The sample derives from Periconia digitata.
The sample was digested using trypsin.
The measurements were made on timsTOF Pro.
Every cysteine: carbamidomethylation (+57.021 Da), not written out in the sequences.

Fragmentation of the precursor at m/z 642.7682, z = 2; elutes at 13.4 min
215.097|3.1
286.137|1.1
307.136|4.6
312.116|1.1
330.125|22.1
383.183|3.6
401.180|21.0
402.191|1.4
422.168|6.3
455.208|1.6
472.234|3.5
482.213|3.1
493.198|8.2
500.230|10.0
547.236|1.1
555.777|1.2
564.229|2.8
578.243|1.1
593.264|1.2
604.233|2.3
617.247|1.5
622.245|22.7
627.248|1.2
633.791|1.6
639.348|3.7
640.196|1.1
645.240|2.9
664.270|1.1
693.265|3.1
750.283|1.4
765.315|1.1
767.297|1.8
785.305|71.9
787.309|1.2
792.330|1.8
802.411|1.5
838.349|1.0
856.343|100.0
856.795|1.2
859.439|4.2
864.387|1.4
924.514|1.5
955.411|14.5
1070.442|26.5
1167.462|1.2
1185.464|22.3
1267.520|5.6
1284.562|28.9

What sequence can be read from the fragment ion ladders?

Neutral mass 1283.522 Da (precursor m/z 642.7682, 2+).

In the y series, reading runs from the C-terminus and begins at water plus a proton (19.018):
y2 307.136: +288.118 = perhaps C(+57.02) + K (order unknown)
y3 422.168: +115.032 = D
y4 493.198: +71.030 = A
y5 622.245: +129.047 = E
y6 785.305: +163.060 = Y
y7 856.343: +71.038 = A
y8 955.411: +99.068 = V
y9 1070.442: +115.031 = D
y10 1185.464: +115.022 = D
Interval from the last y ion to the full peptide (MH+): 99.07 = V

b series, N-terminal end first, starting from the mass of a proton (1.007):
b2 215.097: +214.090 = perhaps D + V (order unknown)
b3 330.125: +115.028 = D
b5 500.230: +170.105 = perhaps A + V, or G + L/I (order unknown)
b7 792.330: +292.100 = perhaps E + Y (order unknown)

Reading, N- to C-terminus: VDDVAYEAD[gap 288.118] (unresolved stretches are given as masses).

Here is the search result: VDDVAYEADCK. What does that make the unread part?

C(cam)K accounts for the 288.118 gap (calc. 288.126).
The whole peptide comes to 1283.534 Da, against 1283.522 measured.

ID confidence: 99%
Peak annotations: 856.34 y7; 785.31 y6; 1070.44 y9; 622.25 y5; 1185.46 y10; 330.13 b3; 955.41 y8; 500.23 b5; 493.20 y4; 422.17 y3; 307.14 y2; 472.23 a5; 215.10 b2; 604.23 y5-18; 767.30 y6-18; 792.33 b7; 1167.46 y10-18; 286.14 internal DVA; 312.12 b3-18